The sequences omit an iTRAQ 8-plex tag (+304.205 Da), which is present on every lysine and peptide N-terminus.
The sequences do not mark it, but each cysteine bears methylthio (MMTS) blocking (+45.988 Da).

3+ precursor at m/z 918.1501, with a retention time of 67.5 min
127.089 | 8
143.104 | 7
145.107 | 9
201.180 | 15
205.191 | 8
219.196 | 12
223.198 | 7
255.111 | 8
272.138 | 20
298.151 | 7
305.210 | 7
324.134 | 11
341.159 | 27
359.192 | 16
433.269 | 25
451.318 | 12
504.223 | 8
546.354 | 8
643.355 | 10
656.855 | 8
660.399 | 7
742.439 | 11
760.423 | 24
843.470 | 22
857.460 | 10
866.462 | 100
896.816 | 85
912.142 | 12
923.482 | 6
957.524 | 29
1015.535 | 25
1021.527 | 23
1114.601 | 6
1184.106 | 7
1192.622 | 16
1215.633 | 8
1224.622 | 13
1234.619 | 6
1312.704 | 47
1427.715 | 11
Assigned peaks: 643.355 (y6), 843.470 (y8), 760.423 (y11²⁺), 866.462 (y13²⁺), 433.269 (b1), 546.354 (b2), 660.399 (b3), 1021.527 (b6), 857.460 (y13-H2O²⁺), 957.524 (b6-CH4SO), 896.816 (p-CH4SO³⁺), 912.142 (p-H2O³⁺), 305.210 (intact tag)
Suggested sequence: QLNM[Oxidation]VDPDEKDSIGNLPSR (confidence 90%)
Formula: C102[13C]14H194N32[15N]2O40S | Error: -1.4 ppm | Explained intensity: 51% | Cleavages seen: 7 of 18 | Protein match: Peroxiredoxin (LLUT_LOCUS25857, A0AAV1XU52) | Position in protein: 109-127 | Measured neutral mass: 2751.428 Da | Residues whose order the peaks leave open: M4-D6, P7-D8, E9-D11, S12-I13, G14-R19

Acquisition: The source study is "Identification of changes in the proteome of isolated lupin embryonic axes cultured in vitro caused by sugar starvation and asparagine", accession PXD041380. Species in the dataset: Lupinus albus and Lupinus mutabilis. The study asks how sugar starvation and asparagine feeding change the proteome of lupin embryonic axes, with a focus on lipid breakdown, peroxisomes and autophagy. Embryonic axes of white lupin and Andean lupin were isolated from imbibed seeds and cultured for 96 h in the dark on Heller medium with or without 60 mM sucrose, each with or without 35 mM asparagine. Proteins were compared by multiplexed iTRAQ labelling in three independent experiments. Experimental condition: material: embryonic axes; time: 96 h in vitro culture; medium: Heller medium. Proteins were cut into peptides with trypsin. The peptides were measured on Q Exactive.